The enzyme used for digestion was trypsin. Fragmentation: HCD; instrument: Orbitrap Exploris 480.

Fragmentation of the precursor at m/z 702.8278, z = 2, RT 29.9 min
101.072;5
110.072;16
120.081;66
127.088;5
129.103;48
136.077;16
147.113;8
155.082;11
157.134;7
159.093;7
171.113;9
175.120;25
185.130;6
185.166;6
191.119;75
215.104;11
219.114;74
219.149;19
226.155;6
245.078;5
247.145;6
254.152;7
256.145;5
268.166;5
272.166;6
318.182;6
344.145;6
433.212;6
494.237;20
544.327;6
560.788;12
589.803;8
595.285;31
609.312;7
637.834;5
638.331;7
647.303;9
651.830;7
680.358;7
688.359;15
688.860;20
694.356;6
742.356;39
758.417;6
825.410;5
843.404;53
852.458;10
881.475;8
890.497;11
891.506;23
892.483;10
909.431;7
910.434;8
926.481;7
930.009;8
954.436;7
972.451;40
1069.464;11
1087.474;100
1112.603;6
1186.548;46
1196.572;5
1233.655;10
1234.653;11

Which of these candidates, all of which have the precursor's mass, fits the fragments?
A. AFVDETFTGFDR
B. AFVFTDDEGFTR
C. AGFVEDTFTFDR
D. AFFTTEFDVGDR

A, that is, AFVDETFTGFDR. The b and y ion matches total 11 for A, 5 for B, 1 for C and 3 for D.

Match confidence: 0.99
Peak identities: imm. F at 120.081, y1 at 175.120, a2 at 191.119, internal-VD at 215.104, b2 at 219.114, internal-FV-CO at 219.149, internal-DE at 245.078, internal-FV at 247.145, b3 at 318.182, internal-VDE at 344.145, b4 at 433.212, y4 at 494.237, y5 at 595.285, y6 at 742.356, y7 at 843.404, y8-H2O at 954.436, y8 at 972.451, y9-H2O at 1069.464, y9 at 1087.474, y10 at 1186.548